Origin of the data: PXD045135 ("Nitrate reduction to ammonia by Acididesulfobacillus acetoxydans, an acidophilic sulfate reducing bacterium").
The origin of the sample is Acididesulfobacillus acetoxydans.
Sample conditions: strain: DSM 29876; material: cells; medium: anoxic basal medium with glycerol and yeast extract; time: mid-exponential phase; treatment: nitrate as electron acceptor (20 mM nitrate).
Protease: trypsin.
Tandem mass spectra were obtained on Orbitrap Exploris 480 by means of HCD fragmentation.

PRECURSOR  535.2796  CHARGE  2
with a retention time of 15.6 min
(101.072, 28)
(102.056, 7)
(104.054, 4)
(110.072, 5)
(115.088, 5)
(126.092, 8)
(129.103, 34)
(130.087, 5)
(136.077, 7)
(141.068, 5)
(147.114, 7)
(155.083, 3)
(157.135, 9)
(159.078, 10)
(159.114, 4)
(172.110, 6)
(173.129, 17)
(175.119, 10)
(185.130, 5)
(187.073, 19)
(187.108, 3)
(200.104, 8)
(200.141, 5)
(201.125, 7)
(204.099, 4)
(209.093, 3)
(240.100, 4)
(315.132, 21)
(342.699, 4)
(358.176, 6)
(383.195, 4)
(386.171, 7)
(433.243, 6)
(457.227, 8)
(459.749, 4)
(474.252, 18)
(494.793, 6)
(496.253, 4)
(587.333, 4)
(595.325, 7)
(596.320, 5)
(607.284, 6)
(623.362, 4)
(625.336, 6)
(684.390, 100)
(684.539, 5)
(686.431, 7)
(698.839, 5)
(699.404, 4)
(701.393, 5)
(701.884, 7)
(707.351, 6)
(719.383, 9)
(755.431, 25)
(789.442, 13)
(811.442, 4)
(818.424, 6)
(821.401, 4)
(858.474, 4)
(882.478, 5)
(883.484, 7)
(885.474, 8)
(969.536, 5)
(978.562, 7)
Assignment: GEQAPLPAMR
Chance of being right: 99%
Modified residues: none
Explained intensity: 49%
Cleavages seen: 6 of 9
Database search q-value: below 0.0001
Measured neutral mass: 1068.545 Da
Stretches of unproven order: G1-E2, P7-M9
Fragment matches: 175.119 = y1; 474.252 = y4; 587.333 = y5; 684.390 = y6; 342.699 = y6++; 755.431 = y7; 883.484 = y8; 187.073 = b2; 315.132 = b3; 386.171 = b4; 457.227 = y4-NH3; 159.078 = a2; 358.176 = a4; 172.110 = int QA-CO; 200.104 = int QA; 101.072 = Q immonium; 102.056 = E immonium; 104.054 = M immonium